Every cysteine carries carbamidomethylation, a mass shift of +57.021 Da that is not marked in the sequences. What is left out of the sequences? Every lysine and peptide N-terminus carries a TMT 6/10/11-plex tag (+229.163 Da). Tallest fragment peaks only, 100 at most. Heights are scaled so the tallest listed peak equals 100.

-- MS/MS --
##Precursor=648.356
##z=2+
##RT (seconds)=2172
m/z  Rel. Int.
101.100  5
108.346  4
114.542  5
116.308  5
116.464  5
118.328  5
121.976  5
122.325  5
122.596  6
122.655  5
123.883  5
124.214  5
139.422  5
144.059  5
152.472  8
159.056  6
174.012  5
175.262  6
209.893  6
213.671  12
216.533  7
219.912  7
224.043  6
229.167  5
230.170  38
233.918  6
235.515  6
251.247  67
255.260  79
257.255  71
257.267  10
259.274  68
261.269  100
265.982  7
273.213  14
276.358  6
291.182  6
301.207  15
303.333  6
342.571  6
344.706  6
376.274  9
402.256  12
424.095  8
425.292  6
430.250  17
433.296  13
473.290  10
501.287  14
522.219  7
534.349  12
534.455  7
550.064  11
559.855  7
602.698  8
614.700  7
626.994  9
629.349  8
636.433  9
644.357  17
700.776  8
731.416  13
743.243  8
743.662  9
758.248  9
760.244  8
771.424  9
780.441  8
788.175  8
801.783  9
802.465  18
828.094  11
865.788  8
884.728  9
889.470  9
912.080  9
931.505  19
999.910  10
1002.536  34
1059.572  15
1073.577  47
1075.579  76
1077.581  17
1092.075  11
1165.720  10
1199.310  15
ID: AEAM(ox)NTGK
Match probability: 0.90
Molecular formula: C48[13C]8H96N12[15N]2O18S
Calculated mass: 1294.6957 Da
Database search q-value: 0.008
Precursor neutral mass: 1294.697 Da
Matched peaks: 230.170 cleaved tag | 273.213 a1 | 301.207 b1 | 376.274 y1 | 402.256 a2 | 430.250 b2 | 433.296 y2 | 473.290 a3 | 501.287 b3 | 534.349 y3 | 802.465 y6-CH4SO | 931.505 y7-CH4SO

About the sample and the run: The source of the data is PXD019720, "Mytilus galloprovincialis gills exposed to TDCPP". The origin of the sample is Mytilus galloprovincialis. Digested with trypsin. MS used: LTQ Orbitrap Elite.